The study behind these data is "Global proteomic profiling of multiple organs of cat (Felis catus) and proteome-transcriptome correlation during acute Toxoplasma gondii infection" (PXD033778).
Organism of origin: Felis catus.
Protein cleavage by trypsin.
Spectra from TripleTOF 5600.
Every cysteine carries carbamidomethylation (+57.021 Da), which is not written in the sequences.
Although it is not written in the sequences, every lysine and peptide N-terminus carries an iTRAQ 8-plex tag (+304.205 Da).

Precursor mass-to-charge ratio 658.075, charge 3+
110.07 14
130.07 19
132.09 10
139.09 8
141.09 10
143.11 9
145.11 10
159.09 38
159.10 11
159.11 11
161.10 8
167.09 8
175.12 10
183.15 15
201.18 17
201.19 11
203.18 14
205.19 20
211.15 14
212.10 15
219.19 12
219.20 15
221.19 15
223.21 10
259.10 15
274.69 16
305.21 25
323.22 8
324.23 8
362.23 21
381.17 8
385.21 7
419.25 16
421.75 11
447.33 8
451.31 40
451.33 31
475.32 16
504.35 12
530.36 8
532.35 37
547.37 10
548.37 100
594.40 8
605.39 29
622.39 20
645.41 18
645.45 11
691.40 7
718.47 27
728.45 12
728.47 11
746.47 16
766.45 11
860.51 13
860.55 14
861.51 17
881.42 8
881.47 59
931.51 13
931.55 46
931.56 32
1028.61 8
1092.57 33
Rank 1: GGLLTNAPLLLGPK
Estimated confidence: high, 90%
Next best: none close
PTMs: only the fixed ones
Molecular formula: C77[13C]14H158N22[15N]2O23
Theoretical neutral mass: 1971.2342 Da
Intensity explained: 35%
Precursor neutral mass: 1971.203 Da
Peak assignments:
ion	m/z
y(2)++	274.69
b(1)	362.23
b(2)	419.25
y(1)	451.31
a(3)	504.35
y(2)-H2O	530.36
b(3)	532.35
y(2)	548.37
y(3)	605.39
y(4)	718.47
b(5)-H2O	728.47
b(5)	746.47
b(6)	860.51
b(7)	931.55
b(8)	1028.61